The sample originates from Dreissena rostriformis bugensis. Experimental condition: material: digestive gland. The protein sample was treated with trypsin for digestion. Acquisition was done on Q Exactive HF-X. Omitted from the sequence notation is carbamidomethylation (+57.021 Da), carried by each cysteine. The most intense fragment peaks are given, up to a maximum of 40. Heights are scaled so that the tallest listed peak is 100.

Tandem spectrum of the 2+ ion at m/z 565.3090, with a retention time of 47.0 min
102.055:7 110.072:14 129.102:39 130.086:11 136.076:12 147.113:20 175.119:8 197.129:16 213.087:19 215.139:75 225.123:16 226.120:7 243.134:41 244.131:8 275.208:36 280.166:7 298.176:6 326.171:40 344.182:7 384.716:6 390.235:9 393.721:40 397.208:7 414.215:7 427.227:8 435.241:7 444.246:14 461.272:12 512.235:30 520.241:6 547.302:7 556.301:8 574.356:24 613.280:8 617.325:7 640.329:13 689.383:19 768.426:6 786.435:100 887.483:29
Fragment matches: {"147.11": "y1 +K", "275.21": "y2 +K", "390.24": "y3 +D", "461.27": "y4 +A", "574.36": "y5 +L", "689.38": "y6 +D", "786.44": "y7 +P", "393.72": "y7(2+)", "887.48": "y8 +T", "444.25": "y8(2+)", "243.13": "b2 +EL", "344.18": "b3 +T", "129.10": "y1-18", "130.09": "y1-17", "768.43": "y7-18", "384.72": "y7-18(2+)", "435.24": "y8-18(2+)", "225.12": "b2-18", "326.17": "b3-18", "102.06": "a1", "215.14": "a2", "556.30": "precursor-18(2+)", "213.09": "int. PD", "244.13": "int. DK", "397.21": "int. PDLA", "512.24": "int. PDLAD", "640.33": "int. PDLADK"}
What it could be:
1. ELTPDLADKK: very high, 99%
Molecular formula: C49H84N12O18 | Monoisotopic mass: 1128.6027 Da | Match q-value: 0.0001 | Source protein: Aspartate--tRNA ligase, cytoplasmic (DPMN_074193, A0A9D3YEV3) | Protein positions: 77-86 | Neutral mass: 1128.603 Da